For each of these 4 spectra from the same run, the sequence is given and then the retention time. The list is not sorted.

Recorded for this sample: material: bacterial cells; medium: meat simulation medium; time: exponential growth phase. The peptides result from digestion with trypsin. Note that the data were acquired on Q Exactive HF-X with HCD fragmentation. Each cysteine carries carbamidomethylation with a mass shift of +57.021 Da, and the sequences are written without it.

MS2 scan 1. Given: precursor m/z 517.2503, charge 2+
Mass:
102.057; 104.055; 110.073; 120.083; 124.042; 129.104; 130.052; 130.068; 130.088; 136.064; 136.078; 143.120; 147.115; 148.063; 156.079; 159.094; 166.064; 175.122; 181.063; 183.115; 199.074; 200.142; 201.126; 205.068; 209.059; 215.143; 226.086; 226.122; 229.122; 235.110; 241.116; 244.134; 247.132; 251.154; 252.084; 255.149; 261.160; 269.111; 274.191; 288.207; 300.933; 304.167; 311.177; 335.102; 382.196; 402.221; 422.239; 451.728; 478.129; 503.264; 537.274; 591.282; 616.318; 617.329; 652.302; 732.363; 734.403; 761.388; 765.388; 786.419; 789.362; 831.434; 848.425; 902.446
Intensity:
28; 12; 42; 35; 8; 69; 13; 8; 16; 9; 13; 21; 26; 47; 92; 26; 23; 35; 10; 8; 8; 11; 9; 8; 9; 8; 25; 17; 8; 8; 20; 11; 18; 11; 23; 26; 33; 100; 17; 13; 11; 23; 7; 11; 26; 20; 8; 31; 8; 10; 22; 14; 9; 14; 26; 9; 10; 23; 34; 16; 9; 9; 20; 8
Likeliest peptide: MHLN(deam)FENK 0.99
Fragment annotation: imm(E) at 102.06 | imm(M) at 104.06 | imm(H) at 110.07 | imm(F) at 120.08 | y1-H2O at 129.10 | y1-NH3 at 130.09 | y1 at 147.12 | a2 at 241.12 | y2-NH3 at 244.13 | y2 at 261.16 | b2 at 269.11 | b3 at 382.20 | y7²⁺ at 451.73 | y4 at 537.27 | y5 at 652.30 | y6 at 765.39 | y7 at 902.45
tR = 37.2 min

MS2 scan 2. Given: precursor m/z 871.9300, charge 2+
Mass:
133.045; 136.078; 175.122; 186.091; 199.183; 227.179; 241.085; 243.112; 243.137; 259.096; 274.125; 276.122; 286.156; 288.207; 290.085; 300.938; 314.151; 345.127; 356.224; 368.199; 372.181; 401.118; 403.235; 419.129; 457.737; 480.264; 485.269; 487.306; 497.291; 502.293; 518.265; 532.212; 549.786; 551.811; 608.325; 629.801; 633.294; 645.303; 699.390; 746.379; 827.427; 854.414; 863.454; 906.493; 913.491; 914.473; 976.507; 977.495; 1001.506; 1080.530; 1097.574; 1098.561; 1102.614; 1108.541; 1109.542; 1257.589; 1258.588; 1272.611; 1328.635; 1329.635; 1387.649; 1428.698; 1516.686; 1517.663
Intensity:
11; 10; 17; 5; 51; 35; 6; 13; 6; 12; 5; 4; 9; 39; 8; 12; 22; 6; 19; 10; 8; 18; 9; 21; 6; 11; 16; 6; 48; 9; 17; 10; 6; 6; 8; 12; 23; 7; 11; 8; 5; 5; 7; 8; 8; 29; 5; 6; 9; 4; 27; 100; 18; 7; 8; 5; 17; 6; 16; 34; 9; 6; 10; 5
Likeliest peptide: LIEECPSPALN(deam)DDLR 0.99
Fragment annotation: imm(C(cam)) at 133.05 | y1 at 175.12 | a2 at 199.18 | b2 at 227.18 | int EE-H2O at 241.09 | int IE at 243.14 | int EE at 259.10 | y2 at 288.21 | int EC at 290.09 | int CPS at 345.13 | b3 at 356.22 | int IEE at 372.18 | int EEC-H2O at 401.12 | y3 at 403.24 | int EEC at 419.13 | y8²⁺ at 457.74 | b4 at 485.27 | y4 at 518.27 | int IEEC at 532.21 | y10²⁺ at 549.79 | y11²⁺ at 629.80 | y5 at 633.29 | b5 at 645.30 | y6 at 746.38 | y8 at 914.47 | y9 at 1001.51 | y10 at 1098.56 | y11 at 1258.59 | y12 at 1387.65 | y13 at 1516.69
tR = 45.3 min

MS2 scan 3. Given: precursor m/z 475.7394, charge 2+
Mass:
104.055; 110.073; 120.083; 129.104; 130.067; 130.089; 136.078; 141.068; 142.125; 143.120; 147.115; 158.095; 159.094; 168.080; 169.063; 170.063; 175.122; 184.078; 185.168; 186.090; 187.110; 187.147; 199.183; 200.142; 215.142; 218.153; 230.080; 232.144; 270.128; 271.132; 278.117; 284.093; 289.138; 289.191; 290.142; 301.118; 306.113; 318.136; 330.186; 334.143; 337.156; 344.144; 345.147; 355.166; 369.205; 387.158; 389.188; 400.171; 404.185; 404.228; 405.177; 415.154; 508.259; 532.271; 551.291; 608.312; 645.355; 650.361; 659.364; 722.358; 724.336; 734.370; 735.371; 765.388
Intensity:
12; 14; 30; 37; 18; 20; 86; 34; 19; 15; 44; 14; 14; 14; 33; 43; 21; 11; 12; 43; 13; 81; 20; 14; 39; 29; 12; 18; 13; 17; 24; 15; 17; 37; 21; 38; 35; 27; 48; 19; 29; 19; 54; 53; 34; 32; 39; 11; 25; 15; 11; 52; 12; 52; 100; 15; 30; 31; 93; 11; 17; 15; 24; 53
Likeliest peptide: ANDVFN(deam)AAK 0.99
Fragment annotation: imm(F) at 120.08 | y1-H2O at 129.10 | y1-NH3 at 130.09 | y1 at 147.12 | a2 at 158.10 | b2-H2O at 168.08 | b2-NH3 at 169.06 | b2 at 186.09 | y2-H2O at 200.14 | y2 at 218.15 | b3-NH3 at 284.09 | y3 at 289.19 | b3 at 301.12 | int FN(deam)A at 334.14 | y5 at 551.29 | y6 at 650.36 | y7 at 765.39
tR = 34.8 min

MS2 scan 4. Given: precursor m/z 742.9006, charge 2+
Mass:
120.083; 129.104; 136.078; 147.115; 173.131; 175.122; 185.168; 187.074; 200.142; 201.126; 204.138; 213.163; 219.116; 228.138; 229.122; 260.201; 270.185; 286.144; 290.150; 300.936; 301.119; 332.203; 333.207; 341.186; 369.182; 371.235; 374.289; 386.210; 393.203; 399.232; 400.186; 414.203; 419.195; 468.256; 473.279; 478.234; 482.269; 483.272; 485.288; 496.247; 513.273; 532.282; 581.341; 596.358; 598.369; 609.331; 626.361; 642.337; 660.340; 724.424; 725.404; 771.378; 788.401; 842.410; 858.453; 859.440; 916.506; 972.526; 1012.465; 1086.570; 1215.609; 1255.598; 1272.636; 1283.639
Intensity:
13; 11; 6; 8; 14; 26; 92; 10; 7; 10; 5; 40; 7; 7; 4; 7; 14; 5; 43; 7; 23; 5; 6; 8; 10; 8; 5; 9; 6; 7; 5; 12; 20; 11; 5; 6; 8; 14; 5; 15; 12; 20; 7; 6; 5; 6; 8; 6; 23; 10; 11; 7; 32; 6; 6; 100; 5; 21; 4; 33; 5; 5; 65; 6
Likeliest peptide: LVGENIAQQLEN(deam)R 0.99
Fragment annotation: y1 at 175.12 | a2 at 185.17 | int GE at 187.07 | int NI-CO at 200.14 | b2 at 213.16 | int NI at 228.14 | b3 at 270.19 | int VGE at 286.14 | y2 at 290.15 | int GEN at 301.12 | a4 at 371.24 | b4 at 399.23 | int VGEN at 400.19 | int GENI at 414.20 | y3 at 419.20 | b5-NH3 at 496.25 | b5 at 513.27 | y4 at 532.28 | b6-NH3 at 609.33 | b6 at 626.36 | y5 at 660.34 | y6-NH3 at 771.38 | y6 at 788.40 | y7-NH3 at 842.41 | y7 at 859.44 | y8 at 972.53 | y9 at 1086.57 | y10 at 1215.61 | y11 at 1272.64
tR = 46.0 min